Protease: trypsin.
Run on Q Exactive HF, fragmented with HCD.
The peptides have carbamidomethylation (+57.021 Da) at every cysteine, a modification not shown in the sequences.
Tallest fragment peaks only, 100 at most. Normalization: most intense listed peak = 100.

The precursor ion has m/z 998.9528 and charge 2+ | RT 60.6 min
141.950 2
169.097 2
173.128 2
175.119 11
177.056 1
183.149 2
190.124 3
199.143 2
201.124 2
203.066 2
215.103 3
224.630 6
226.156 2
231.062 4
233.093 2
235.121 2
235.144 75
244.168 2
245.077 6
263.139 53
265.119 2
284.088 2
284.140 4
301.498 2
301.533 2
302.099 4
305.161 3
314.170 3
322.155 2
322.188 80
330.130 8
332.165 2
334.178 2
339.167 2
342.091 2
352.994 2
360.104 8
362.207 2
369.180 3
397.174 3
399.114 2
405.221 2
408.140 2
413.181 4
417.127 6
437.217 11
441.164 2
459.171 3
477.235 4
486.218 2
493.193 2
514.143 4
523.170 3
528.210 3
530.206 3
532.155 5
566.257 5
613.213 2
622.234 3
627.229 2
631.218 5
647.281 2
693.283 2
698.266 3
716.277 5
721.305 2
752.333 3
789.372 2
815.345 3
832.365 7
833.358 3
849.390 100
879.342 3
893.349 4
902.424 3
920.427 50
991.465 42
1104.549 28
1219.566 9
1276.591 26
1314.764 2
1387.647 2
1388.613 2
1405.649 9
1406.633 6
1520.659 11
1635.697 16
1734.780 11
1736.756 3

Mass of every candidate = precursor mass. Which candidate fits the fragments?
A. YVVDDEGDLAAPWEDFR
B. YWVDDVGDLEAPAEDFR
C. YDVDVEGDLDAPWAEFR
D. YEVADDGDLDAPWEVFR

Option A. Series b and y, matched ions: 20 for A, 5 for B, 10 for C and 3 for D.

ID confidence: confident
Explained peaks: 849.390 -> y6, 322.188 -> y2, 235.144 -> a2, 263.139 -> b2, 920.427 -> y7, 991.465 -> y8, 1104.549 -> y9, 1276.591 -> y11, 1635.697 -> y14, 1520.659 -> y13, 175.119 -> y1, 437.217 -> y3, 1734.780 -> y15, 1405.649 -> y12, 1219.566 -> y10, 330.130 -> VDD internal, 360.104 -> DDE internal, 832.365 -> y6-NH3, 245.077 -> DE internal, 417.127 -> DDEG internal, 566.257 -> y4, 302.099 -> DEG internal, 893.349 -> b8, 284.140 -> PW internal, 231.062 -> DD internal, 477.235 -> b4, 413.181 -> PWE internal, 459.171 -> VDDE internal, 314.170 -> VVD internal, 902.424 -> y7-H2O, 528.210 -> PWED internal, 752.333 -> y5, 215.103 -> VD internal, 305.161 -> y2-NH3, 721.305 -> b6, 199.143 -> VV internal, 1388.613 -> y12-NH3, 362.207 -> b3, 342.091 -> DDE-H2O internal, 284.088 -> DEG-H2O internal, 169.097 -> AP internal, 203.066 -> DD-CO internal